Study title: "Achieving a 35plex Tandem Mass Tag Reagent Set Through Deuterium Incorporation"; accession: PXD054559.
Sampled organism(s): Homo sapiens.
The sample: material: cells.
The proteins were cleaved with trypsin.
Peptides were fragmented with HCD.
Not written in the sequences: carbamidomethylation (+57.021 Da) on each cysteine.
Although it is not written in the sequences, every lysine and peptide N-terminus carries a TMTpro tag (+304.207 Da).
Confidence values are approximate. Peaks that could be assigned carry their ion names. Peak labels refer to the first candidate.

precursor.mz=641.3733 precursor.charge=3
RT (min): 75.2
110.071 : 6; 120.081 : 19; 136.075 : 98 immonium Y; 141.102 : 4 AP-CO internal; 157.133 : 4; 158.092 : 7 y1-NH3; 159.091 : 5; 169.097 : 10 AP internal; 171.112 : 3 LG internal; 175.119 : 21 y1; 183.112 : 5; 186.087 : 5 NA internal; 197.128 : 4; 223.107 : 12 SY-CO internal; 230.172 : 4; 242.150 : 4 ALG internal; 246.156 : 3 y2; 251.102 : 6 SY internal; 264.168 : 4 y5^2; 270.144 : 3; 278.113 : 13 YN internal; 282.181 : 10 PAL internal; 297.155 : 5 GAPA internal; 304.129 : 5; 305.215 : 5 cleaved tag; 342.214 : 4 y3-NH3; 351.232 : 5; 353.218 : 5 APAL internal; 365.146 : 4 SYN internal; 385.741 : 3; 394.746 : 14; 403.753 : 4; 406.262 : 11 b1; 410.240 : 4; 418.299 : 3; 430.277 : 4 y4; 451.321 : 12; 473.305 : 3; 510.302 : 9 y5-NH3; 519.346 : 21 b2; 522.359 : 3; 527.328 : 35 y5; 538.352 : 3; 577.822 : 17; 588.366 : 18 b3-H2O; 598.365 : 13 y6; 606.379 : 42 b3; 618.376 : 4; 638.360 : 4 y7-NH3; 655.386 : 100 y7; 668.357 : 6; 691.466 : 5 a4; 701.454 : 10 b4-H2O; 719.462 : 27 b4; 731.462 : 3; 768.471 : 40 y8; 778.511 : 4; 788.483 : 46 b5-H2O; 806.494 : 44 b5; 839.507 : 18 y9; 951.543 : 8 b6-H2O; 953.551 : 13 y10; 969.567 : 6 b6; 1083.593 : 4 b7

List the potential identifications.
TLSLSYNALGAPALAR [99%]

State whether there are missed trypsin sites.
It has none.

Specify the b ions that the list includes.
b1, b2, b3, b4, b5, b6 and b7.

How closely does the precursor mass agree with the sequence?
With a calculated m/z of 641.3725, the error comes to +1.2 ppm.